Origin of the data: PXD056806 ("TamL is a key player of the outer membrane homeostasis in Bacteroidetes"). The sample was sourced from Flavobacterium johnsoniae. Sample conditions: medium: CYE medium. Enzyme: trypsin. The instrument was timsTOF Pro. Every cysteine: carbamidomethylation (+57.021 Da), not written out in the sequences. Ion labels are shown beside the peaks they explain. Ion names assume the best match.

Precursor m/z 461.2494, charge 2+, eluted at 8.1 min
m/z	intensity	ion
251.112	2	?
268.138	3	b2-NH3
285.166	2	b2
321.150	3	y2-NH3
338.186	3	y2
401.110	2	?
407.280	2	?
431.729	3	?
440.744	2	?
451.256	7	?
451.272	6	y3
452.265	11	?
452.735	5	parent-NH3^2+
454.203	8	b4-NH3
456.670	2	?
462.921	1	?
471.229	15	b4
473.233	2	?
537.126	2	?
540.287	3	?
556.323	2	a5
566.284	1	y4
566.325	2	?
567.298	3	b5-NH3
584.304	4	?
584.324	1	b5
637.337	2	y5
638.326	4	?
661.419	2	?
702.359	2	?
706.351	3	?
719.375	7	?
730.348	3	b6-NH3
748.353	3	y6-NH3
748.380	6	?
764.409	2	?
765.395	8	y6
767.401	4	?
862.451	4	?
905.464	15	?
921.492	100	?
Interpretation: RQADIYR 98%
Modifications: none
Formula: C39H64N14O12
Calculated monoisotopic mass: 920.4828 Da
Precursor error: +1.6 ppm
Share of listed intensity explained: 26%
Cleavages seen: 5 of 6
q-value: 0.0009
Precursor neutral mass: 920.484 Da
Residues whose order the peaks leave open: Y6-R7